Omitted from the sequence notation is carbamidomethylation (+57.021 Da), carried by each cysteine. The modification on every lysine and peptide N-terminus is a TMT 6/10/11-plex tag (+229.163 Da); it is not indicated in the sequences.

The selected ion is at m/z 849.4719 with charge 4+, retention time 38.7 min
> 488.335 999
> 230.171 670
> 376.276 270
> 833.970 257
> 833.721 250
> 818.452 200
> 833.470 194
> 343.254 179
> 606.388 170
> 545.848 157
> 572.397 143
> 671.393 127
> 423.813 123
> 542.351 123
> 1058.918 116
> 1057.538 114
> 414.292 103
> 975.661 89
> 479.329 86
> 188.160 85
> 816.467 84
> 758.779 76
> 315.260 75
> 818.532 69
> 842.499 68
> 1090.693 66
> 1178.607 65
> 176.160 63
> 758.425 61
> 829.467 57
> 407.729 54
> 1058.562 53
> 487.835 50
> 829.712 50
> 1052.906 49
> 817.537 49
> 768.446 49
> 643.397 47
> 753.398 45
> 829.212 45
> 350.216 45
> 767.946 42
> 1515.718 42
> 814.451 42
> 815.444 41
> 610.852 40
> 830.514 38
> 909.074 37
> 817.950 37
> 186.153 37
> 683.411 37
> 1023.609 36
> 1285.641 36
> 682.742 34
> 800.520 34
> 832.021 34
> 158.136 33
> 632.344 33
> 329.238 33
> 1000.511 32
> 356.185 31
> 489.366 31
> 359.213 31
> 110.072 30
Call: LAQESTM(ox)DVENDKQQLDEKLK
Match probability: 99%
Next best: none
Modifications: oxidation on M7
Elemental formula: C134[13C]16H252N32[15N]4O49S
Calculated mass: 3393.8473 Da
Intensity explained: 68%
Protein: Myosin-1 (Myh1, Q5SX40)
Location: 1068-1088
Order taken from the database: T6-D8, V9-E10, N11-D12, K13-L16
Peaks accounted for:
ion	m/z
y4^2	488.335
whole tag	230.171
y1	376.276
precursor-CH4SO^4 M+2	833.970
precursor-CH4SO^4 M+1	833.721
precursor-CH4SO^4	833.470
b1	343.254
y9^3	606.388
y5^2	545.848
b4	671.393
y3^2	423.813
b3	542.351
b8-CH4SO	1057.538
b2	414.292
y4	975.661
y4-H2O^2	479.329
y13^3	758.779
a1	315.260
y5	1090.693
b5	758.425
a4	643.397
y9^2	909.074
y11^2	1023.609
b10-CH4SO	1285.641
y11^3	682.742
y2	489.366

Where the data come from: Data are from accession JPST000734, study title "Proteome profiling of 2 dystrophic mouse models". Origin (species): Mus musculus. Sample conditions: strain: C57BL/6 background; material: tibialis anterior muscle; health: mixed: healthy and Duchenne muscular dystrophy models; time: 80 weeks of age; multiplexed genotypes: wild type, mdx, mdx52 (3 mice each); fraction: IEF fraction 34. The peptides result from digestion with trypsin. The instrument was Q Exactive, and the fragmentation method was HCD.